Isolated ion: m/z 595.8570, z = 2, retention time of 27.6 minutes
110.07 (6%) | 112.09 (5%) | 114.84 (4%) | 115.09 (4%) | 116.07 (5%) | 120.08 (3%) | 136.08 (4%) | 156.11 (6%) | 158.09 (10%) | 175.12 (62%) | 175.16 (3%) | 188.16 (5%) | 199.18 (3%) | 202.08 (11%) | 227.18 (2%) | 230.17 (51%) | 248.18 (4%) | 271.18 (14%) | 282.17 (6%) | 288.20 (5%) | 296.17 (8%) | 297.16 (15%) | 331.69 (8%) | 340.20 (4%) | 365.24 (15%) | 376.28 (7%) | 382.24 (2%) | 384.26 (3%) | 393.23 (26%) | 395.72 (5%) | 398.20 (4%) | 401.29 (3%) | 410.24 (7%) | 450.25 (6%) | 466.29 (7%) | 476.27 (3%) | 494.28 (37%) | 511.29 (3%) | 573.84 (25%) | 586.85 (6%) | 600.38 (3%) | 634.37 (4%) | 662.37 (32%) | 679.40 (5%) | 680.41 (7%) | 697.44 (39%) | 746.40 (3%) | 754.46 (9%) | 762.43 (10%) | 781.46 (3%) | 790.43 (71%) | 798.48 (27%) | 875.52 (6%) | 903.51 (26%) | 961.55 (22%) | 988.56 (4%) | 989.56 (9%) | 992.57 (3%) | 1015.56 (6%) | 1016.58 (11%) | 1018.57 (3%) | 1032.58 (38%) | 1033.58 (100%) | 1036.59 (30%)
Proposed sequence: (tmt)-YTPAQILR - 99%
PTMs: a TMT 6/10/11-plex tag on the N-terminus
Chemical formula: C52[13C]4H92N13[15N]O14
Monoisotopic mass: 1189.7022 Da
Precursor mass error: -2.3 ppm
Share of listed intensity explained: 58%
Backbone bonds with an ion: 7 of 7
Order not fixed by the main ion series: none
What each peak is:
110.07 (6%) [?] | 112.09 (5%) [Imm-R-NH3] | 114.84 (4%) [?] | 115.09 (4%) [?] | 116.07 (5%) [?] | 120.08 (3%) [?] | 136.08 (4%) [Imm-Y] | 156.11 (6%) [?] | 158.09 (10%) [y1-NH3] | 175.12 (62%) [y1] | 175.16 (3%) [?] | 188.16 (5%) [?] | 199.18 (3%) [int IL-CO] | 202.08 (11%) [?] | 227.18 (2%) [int IL] | 230.17 (51%) [cleaved tag] | 248.18 (4%) [?] | 271.18 (14%) [y2-NH3] | 282.17 (6%) [?] | 288.20 (5%) [y2] | 296.17 (8%) [?] | 297.16 (15%) [int PAQ] | 331.69 (8%) [?] | 340.20 (4%) [?] | 365.24 (15%) [a1] | 376.28 (7%) [?] | 382.24 (2%) [?] | 384.26 (3%) [y3-NH3] | 393.23 (26%) [b1] | 395.72 (5%) [?] | 398.20 (4%) [int TPAQ] | 401.29 (3%) [y3] | 410.24 (7%) [int PAQI] | 450.25 (6%) [?] | 466.29 (7%) [a2] | 476.27 (3%) [b2-H2O] | 494.28 (37%) [b2] | 511.29 (3%) [?] | 573.84 (25%) [?] | 586.85 (6%) [precursor-H2O++] | 600.38 (3%) [y5] | 634.37 (4%) [a4] | 662.37 (32%) [b4] | 679.40 (5%) [?] | 680.41 (7%) [y6-NH3] | 697.44 (39%) [y6] | 746.40 (3%) [?] | 754.46 (9%) [?] | 762.43 (10%) [a5] | 781.46 (3%) [y7-NH3] | 790.43 (71%) [b5] | 798.48 (27%) [y7] | 875.52 (6%) [a6] | 903.51 (26%) [b6] | 961.55 (22%) [?] | 988.56 (4%) [?] | 989.56 (9%) [?] | 992.57 (3%) [?] | 1015.56 (6%) [?] | 1016.58 (11%) [?] | 1018.57 (3%) [?] | 1032.58 (38%) [?] | 1033.58 (100%) [?] | 1036.59 (30%) [?]

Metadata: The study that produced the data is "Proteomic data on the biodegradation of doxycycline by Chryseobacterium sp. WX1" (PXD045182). Taxon: Chryseobacterium sp. P567. Proteins were proteolysed with trypsin. Acquisition details: instrument Orbitrap Exploris 480, fragmentation HCD.